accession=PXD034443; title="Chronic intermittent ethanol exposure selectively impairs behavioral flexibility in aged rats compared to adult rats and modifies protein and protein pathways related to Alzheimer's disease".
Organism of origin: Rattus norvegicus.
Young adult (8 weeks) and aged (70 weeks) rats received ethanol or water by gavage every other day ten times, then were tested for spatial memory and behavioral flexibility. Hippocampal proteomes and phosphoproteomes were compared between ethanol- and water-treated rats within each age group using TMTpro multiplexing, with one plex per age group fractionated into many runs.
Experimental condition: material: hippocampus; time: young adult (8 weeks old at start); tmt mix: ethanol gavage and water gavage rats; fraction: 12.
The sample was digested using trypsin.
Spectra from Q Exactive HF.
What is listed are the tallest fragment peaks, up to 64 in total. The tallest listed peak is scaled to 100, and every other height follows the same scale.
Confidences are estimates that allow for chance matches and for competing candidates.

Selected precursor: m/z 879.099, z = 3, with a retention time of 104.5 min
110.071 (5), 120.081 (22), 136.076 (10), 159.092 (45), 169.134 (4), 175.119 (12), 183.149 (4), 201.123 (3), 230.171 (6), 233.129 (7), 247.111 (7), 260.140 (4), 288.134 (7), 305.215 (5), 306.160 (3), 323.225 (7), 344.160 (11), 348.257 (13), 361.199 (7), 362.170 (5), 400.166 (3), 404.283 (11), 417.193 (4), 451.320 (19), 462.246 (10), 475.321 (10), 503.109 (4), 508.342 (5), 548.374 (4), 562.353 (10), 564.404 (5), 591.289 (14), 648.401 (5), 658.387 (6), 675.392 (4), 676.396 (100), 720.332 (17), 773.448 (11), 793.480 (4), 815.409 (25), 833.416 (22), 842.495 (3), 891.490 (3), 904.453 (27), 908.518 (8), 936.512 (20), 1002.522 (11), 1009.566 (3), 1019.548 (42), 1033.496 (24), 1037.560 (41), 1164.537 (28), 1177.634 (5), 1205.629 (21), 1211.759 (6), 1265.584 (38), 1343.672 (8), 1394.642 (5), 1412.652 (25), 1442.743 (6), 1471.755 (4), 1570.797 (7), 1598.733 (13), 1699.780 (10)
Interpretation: [TMTpro]-VASNPYTWFTMEALEETWR
How sure: 99%
Other possibilities: n/a
Elemental formula: C115[13C]7H176N26[15N]2O35S
Calculated monoisotopic mass: 2634.2749 Da
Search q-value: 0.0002
Precursor neutral mass: 2634.275 Da
Residues the ladder does not order: none
Assigned peaks: imm F at 120.081 | imm Y at 136.076 | imm W at 159.092 | y1 at 175.119 | int(TW-CO) at 260.140 | int(TW) at 288.134 | whole tag at 305.215 | int(PYT-H2O) at 344.160 | y2 at 361.199 | int(PYT) at 362.170 | b1 at 404.283 | y3 at 462.246 | b2 at 475.321 | b3 at 562.353 | y4 at 591.289 | a4 at 648.401 | b4-H2O at 658.387 | b4 at 676.396 | y5 at 720.332 | b5 at 773.448 | y6-H2O at 815.409 | y6 at 833.416 | y7 at 904.453 | a6 at 908.518 | b6 at 936.512 | a7 at 1009.566 | b7-H2O at 1019.548 | y8 at 1033.496 | b7 at 1037.560 | y9 at 1164.537 | b8-H2O at 1205.629 | y10 at 1265.584 | y11-H2O at 1394.642 | y11 at 1412.652 | b10 at 1471.755 | y12 at 1598.733 | y13 at 1699.780